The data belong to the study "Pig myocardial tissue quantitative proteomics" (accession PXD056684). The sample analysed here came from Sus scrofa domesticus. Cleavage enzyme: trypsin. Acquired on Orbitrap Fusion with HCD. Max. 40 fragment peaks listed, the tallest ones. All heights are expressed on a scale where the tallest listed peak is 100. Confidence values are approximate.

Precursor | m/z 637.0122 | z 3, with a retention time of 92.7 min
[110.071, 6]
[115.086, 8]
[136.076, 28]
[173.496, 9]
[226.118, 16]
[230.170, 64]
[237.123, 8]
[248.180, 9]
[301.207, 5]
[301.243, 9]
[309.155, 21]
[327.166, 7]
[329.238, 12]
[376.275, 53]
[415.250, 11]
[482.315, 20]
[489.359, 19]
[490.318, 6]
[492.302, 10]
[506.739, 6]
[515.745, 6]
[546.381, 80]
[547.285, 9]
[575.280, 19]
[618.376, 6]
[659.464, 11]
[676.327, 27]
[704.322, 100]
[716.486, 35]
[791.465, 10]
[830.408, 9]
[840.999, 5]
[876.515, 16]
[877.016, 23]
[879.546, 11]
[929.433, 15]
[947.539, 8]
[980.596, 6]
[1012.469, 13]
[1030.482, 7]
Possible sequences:
#1 [TMT6plex]-ANC[Carbamidomethyl]EPQTYGIGLK[TMT6plex] | 99%
Modified residues: a TMT 6/10/11-plex tag on the N-terminus, carbamidomethylation on C3 and a TMT 6/10/11-plex tag on K13 | Theoretical neutral mass: 1908.0181 Da | Precursor error: -1.7 ppm | Residues the ladder does not order: P5-Q6
Interpreted peaks: {"immonium Y": 136.076, "int. PQ": 226.118, "whole tag": 230.170, "b1": 301.207, "int. PQT-18": 309.155, "int. PQT": 327.166, "y1": 376.275, "b2": 415.250, "y2": 489.359, "y3": 546.381, "a3": 547.285, "b3": 575.280, "y4": 659.464, "a4": 676.327, "b4": 704.322, "y5": 716.486, "y6": 879.546, "b6": 929.433, "y7": 980.596, "b7-18": 1012.469, "b7": 1030.482}